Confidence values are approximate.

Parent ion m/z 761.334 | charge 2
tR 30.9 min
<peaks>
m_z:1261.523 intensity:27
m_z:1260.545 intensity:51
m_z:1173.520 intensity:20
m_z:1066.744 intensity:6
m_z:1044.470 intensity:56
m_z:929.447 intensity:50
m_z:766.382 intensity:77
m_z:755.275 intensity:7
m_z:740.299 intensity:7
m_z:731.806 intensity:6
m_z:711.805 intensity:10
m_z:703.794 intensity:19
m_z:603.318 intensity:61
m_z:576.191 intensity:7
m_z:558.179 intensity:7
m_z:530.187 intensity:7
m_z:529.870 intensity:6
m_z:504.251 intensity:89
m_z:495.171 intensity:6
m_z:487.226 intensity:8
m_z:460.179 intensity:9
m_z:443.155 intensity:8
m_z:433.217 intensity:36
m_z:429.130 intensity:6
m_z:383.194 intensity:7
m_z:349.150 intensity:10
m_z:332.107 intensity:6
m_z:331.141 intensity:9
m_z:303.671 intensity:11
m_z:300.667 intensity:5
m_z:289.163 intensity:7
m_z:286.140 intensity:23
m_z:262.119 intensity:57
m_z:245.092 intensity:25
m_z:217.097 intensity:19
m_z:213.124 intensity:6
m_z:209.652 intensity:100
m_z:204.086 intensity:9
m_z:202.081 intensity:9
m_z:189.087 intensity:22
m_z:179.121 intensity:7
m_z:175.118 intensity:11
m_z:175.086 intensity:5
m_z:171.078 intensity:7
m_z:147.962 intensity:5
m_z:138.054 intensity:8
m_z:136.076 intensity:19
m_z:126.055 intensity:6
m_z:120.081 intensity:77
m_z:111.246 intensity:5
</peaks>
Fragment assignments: 175.118: y1; 289.163: y2; 433.217: y4; 504.251: y5; 603.318: y6; 766.382: y7; 929.447: y8; 1044.470: y9; 1173.520: y10; 1260.545: y11; 262.119: b2; 349.150: b3; 487.226: y5-NH3; 245.092: b2-NH3; 331.141: b3-H2O; 460.179: b4-H2O; 576.191: b5-NH3; 202.081: NS internal; 332.107: SED internal; 495.171: SEDY internal; 120.081: immonium F; 136.076: immonium Y
Best match: FNSEDYYVAGSNR (99%)
Monoisotopic mass: 1520.6532 Da; Bond coverage: 10 of 12; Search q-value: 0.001; From protein: Putative lysozyme-like protein (alyL, Q54M35); Order taken from the database: F1-N2, G10-S11

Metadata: The specimen is from Dictyostelium discoideum. The study asks which proteins starved Dictyostelium discoideum amoebae secrete, to list candidate bacteriolytic effectors acting against Pseudomonas aeruginosa. Secreted proteins from a cell-free supernatant of starved cells were identified by LC-MS/MS in a single run. Recorded for this sample: material: culture supernatant (secretome); treatment: starvation; time: 6 h; medium: phosphate buffer-sorbitol with 100 µM CaCl2. The peptides come from proteins digested with trypsin. Analysis was carried out on Q Exactive.